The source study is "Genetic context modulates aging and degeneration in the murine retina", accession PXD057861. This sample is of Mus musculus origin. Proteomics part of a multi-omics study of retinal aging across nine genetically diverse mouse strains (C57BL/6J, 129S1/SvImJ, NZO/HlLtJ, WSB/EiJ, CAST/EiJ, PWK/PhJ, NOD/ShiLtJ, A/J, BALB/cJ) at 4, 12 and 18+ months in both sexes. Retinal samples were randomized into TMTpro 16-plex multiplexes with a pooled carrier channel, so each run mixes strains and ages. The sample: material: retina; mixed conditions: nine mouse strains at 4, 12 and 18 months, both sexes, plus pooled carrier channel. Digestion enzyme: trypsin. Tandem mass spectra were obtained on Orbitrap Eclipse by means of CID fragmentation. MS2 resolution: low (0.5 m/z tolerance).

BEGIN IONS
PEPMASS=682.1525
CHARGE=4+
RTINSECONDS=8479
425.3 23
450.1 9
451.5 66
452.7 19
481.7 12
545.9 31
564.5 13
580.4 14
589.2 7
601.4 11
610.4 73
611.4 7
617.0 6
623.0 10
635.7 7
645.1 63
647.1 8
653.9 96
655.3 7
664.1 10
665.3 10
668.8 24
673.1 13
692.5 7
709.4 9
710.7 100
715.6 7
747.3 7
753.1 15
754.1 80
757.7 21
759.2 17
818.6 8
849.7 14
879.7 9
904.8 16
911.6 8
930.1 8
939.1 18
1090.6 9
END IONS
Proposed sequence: [TMTpro]-ILLLFGESELSPTATPSTLK[TMTpro], probability 99%
Modifications: a TMTpro tag on the N-terminus and a TMTpro tag on K20; Mass error: -0.0 ppm; Share of listed intensity explained: 64%; Bond coverage: 8 of 19; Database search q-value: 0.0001; Protein match: NFATC2-interacting protein (Nfatc2ip, O09130); Observed mass: 2724.581 Da
Annotated peaks: y1 451.5, y2 564.5, y5 849.7, y5²⁺ 425.3, y9²⁺ 610.4, y10²⁺ 653.9, y13²⁺ 818.6, y15²⁺ 911.6, b4 757.7, b5 904.8, b11²⁺ 754.1, b15²⁺ 939.1, b14-H2O²⁺ 879.7, b15-H2O²⁺ 930.1, y11²⁺ or b10²⁺ 710.7, y1 13C 452.7